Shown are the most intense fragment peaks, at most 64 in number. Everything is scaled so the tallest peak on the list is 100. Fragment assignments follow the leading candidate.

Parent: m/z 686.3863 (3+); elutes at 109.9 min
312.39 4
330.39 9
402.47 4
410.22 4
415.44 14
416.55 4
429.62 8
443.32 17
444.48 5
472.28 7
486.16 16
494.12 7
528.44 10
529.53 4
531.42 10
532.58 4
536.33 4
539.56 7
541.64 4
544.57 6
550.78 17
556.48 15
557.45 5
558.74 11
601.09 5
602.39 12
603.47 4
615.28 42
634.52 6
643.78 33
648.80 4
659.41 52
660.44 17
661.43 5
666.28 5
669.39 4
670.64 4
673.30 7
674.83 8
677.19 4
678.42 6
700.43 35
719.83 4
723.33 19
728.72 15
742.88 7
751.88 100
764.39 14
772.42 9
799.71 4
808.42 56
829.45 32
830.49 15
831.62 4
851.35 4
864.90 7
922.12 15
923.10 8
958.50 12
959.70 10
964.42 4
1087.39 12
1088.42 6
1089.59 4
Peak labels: 402.47: y_3 +NLR, 531.42: y_4 +E, 602.39: y_5 +A, 659.41: y_6 +G, 772.42: y_7 +L, 829.45: y_8 +G, 415.44: y_8(2+), 958.50: y_9 +E, 1087.39: y_10 +E, 544.57: y_10(2+), 723.33: y_11(2+) +K[TMT6plex], 751.88: y_12(2+) +G, 808.42: y_13(2+) +I, 922.12: y_15(2+) +DI, 443.32: b_4, 556.48: b_5 +I, 486.16: b_7(2+) +GK[TMT6plex], 550.78: b_8(2+) +E, 643.78: b_10(2+) +EG, 728.72: b_12(2+) +LG, 764.39: b_13(2+) +A, 528.44: a_5, 330.39: y_6(2+) or b_3, 615.28: b_9(2+) or y_15(3+), 444.48: b_4+i, 532.58: y_4+i, 557.45: b_5+i, 603.47: y_5+i, 660.44: y_6+i, 830.49: y_8+i, 1088.42: y_10+i
Leading candidate: ITDIIGK[TMT6plex]EEGLGAENLR (99%)
Error: +0.2 ppm; Explained intensity: 74%; Protein's organism: Mus musculus; Measured neutral mass: 2056.137 Da; Residues the ladder does not order: I1-T2, D3-I4, N15-R17

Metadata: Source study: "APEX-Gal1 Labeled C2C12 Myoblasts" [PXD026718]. The specimen is from Mus musculus. Sample conditions: strain: C2C12; material: myoblast cells; treatment: APEX-galectin-1 proximity labeling; extract: streptavidin enrichment of biotinylated proteins. The proteins were cleaved with trypsin. For these measurements the instrument was Orbitrap Fusion and fragmentation was done by CID. Fragment m/z values are accurate only to about 0.5.